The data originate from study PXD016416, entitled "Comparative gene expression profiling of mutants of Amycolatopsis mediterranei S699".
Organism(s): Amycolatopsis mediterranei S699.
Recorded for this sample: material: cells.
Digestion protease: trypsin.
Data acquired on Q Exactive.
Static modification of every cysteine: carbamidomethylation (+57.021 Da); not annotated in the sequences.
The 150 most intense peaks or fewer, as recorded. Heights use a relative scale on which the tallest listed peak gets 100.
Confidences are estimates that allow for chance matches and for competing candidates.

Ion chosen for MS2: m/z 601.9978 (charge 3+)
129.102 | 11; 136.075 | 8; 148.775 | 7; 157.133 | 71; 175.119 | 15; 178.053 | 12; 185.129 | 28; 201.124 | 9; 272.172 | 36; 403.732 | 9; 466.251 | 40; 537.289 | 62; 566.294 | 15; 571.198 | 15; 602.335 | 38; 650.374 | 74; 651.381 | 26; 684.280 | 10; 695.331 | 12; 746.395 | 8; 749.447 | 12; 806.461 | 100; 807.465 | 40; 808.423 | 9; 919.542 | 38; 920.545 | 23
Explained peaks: 157.133 -> a2 | 175.119 -> y1 | 185.129 -> b2 | 272.172 -> y2 | 403.732 -> y8^2+ | 466.251 -> y4 | 537.289 -> y5 | 650.374 -> y6 | 651.381 -> y6 M+1 | 746.395 -> y15^2+ | 749.447 -> y7 | 806.461 -> y8 | 807.465 -> y8 M+1 | 919.542 -> y9 | 920.545 -> y9 M+1
Rank 1: ALQTGDADLLGVLAGHPR, confident, 99%
Modifications: none
Elemental formula: C78H130N24O25
Calculated monoisotopic mass: 1802.9639 Da
Matched intensity: 80%
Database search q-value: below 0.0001
From protein: TetR family transcriptional regulator (RAM_28990, A0A9R0P124)
Position in protein: 105-122
Organism: Amycolatopsis mediterranei
Precursor neutral mass: 1802.972 Da